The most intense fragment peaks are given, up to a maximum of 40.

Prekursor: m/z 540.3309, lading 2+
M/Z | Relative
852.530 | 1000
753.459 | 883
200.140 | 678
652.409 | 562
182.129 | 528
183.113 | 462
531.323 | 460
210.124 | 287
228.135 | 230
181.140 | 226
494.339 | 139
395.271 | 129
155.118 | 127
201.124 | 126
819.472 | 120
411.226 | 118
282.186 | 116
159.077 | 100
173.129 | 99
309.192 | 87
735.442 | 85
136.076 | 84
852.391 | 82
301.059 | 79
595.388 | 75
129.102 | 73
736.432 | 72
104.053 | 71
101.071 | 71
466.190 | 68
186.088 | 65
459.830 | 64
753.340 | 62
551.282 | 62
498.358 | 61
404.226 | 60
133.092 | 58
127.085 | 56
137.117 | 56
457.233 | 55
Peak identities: 101.071 is a1 | 159.077 is internal TG | 173.129 is internal VT-CO | 181.140 is y1 | 183.113 is internal VT-H2O | 200.140 is a2 | 201.124 is internal VT | 210.124 is b2-H2O | 228.135 is b2 | 282.186 is y2 | 309.192 is b3-H2O | 395.271 is y3 | 411.226 is b4-NH3 | 494.339 is y4 | 531.323 is p-H2O++ | 595.388 is y5 | 652.409 is y6 | 735.442 is y7-H2O | 736.432 is y7-NH3 | 753.459 is y7 | 852.530 is y8
Plausible peptides:
- QVVTGTVLTR[+6.0201] (0.99)
PTMs: a heavy SILAC label on R10 | Explained intensity: 77% | Backbone bonds with an ion: 8 of 9 | Protein match: Protein ELYS (AHCTF1, Q8WYP5) | Neutral mass: 1078.647 Da | Order not shown by the fragments: Q1-V2

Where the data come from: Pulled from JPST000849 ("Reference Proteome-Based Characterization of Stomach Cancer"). Sample organism: Homo sapiens. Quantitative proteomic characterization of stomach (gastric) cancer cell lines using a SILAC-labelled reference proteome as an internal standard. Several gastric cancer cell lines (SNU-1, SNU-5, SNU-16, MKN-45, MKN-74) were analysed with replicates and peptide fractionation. Sample conditions: strain: MKN-74; material: cells; health: stomach cancer; fraction: fraction 7. The proteins underwent trypsin digestion. Mass spectrometer: Q Exactive. Fragmentation method: HCD.